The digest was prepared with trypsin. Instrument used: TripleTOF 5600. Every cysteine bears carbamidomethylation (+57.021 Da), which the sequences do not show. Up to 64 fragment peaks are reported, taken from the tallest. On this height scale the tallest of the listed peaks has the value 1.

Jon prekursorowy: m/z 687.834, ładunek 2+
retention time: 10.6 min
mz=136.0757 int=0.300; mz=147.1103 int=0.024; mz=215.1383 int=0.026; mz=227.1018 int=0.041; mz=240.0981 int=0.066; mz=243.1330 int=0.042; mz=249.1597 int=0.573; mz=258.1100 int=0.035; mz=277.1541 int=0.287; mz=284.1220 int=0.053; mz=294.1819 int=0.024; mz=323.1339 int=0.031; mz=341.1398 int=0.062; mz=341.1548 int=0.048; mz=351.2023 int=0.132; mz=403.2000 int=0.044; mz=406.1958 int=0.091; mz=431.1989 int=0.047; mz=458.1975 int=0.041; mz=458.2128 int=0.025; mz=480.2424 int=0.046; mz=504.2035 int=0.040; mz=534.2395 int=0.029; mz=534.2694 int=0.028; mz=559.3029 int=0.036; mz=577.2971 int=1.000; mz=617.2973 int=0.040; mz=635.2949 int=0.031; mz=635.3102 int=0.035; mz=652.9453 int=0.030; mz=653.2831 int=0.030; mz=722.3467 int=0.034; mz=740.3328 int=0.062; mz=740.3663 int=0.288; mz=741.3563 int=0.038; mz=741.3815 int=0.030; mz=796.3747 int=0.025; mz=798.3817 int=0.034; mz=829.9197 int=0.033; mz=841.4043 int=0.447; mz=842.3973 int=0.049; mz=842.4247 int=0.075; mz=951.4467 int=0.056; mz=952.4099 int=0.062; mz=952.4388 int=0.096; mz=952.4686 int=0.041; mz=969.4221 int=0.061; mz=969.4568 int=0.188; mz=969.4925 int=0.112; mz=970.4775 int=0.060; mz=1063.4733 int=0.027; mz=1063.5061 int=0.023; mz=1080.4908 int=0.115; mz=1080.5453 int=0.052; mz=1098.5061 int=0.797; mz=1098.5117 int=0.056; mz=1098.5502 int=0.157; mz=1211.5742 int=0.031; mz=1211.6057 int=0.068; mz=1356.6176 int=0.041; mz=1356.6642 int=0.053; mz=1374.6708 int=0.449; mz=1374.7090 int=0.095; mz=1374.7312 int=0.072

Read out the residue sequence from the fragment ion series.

A neutral mass of 1373.653 Da follows from the precursor at m/z 687.834 with charge 2+.

y ions in order from the C-terminus, measured from water plus a proton (19.018):
y1 147.1103: +128.0925 = K
y2 294.1819: +147.0716 = F
y3 351.2023: +57.0204 = G
y4 480.2424: +129.0401 = E
y5 577.2971: +97.0547 = P
y6 740.3663: +163.0692 = Y
y7 841.4043: +101.0380 = T
y8 969.4568: +128.0525 = Q
y9 1098.5117: +129.0549 = E
y10 1211.6057: +113.0940 = L/I
Between the last y ion and the whole peptide (MH+): 163.06 = Y

b series, N-terminal residue first, counted from a proton (1.007):
b2 277.1541: +276.1468 = a gap, perhaps L/I + Y
b3 406.1958: +129.0417 = E
b5 635.3102: +229.1144 = a gap, perhaps Q + T
b6 798.3817: +163.0715 = Y

The matching peptide is YLEQTYPEGFK; 1373.650 Da is its calculated mass. The masses do not tell L from I, so that choice is not read from the ladders.

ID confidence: 99%
Ions assigned: 577.2971 y5+ | 249.1597 a2+ | 841.4043 y7+ | 136.0757 Imm-Y | 740.3663 y6+ | 277.1541 b2+ | 969.4568 y8+ | 351.2023 y3+ | 1080.4908 y9-H2O+ | 952.4388 y8-NH3+ | 406.1958 b3+ | 1211.6057 y10+ | 240.0981 int EQ-H2O | 951.4467 y8-H2O+ | 1098.5117 y9+ | 284.1220 int PEG | 480.2424 y4+ | 243.1330 int LE | 227.1018 int PE | 617.2973 b5-H2O+ | 635.3102 b5+ | 258.1100 int EQ | 722.3467 y6-H2O+ | 798.3817 b6+ | 1063.4733 b9-H2O+ | 215.1383 int LE-CO | 294.1819 y2+ | 147.1103 y1+